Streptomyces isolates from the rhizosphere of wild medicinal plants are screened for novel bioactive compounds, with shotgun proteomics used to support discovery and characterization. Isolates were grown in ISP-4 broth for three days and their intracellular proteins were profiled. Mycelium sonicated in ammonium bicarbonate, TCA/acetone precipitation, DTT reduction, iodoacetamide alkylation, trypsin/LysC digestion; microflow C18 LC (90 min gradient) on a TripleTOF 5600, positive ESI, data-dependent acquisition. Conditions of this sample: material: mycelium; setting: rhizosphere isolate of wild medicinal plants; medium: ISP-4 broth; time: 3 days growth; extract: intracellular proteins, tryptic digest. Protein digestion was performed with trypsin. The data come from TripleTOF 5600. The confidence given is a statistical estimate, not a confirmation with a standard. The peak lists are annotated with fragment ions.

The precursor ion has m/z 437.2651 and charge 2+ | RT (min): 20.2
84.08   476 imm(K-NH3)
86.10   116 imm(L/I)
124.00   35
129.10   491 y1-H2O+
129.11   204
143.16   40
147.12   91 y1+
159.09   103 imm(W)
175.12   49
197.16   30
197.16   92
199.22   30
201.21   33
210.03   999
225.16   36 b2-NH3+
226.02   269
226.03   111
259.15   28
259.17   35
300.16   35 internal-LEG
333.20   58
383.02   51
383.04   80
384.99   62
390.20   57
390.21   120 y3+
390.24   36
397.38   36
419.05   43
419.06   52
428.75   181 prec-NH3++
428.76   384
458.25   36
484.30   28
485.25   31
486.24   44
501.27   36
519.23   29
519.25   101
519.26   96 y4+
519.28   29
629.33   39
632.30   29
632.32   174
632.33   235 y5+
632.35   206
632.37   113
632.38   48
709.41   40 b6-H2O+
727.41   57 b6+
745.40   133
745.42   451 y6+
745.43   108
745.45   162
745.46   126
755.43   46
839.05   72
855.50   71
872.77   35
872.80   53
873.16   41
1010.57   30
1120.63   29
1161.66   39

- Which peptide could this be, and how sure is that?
  KLLEGWK
Match confidence: almost certain
Other candidates: -